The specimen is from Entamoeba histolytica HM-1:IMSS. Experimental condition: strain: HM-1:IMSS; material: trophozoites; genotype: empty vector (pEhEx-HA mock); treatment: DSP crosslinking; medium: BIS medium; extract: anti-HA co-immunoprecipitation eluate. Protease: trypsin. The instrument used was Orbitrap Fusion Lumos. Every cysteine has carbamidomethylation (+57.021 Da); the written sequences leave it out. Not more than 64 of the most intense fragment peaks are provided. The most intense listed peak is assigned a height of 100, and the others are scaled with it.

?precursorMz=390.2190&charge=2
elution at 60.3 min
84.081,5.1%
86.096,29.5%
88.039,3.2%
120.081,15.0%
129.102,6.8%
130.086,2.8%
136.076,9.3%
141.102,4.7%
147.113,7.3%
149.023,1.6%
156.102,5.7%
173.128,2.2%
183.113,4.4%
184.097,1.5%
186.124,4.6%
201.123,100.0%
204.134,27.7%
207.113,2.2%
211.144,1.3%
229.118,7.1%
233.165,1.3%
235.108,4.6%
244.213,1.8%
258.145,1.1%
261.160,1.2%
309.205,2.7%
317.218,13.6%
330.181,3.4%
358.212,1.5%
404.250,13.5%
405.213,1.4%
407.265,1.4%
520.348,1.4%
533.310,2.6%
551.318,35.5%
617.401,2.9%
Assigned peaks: y1 +K = 147.113, y2 +G = 204.134, y3 +I = 317.218, y4 +S = 404.250, y5 +F = 551.318, b2 +DI = 229.118, y1-H2O = 129.102, y1-NH3 = 130.086, y2-H2O = 186.124, y5-H2O = 533.310, a1 = 88.039, a2 = 201.123, internal FS-CO = 207.113, internal IF-CO = 233.165, internal FS = 235.108, internal SIG = 258.145, internal IF = 261.160, internal FSIG = 405.213, immonium K-NH3 = 84.081, immonium L/I = 86.096, immonium F = 120.081
Candidate sequences:
* DIFSIGK (prob. 99%)
Mods: none
Chemical formula: C36H58N8O11
Precursor error: +1.2 ppm
Share of listed intensity explained: 86%
Protein: Adaptor protein (AP) family protein (EHI_013040, B1N2V8)
Species: Entamoeba histolytica
Residues the ladder does not order: D1-I2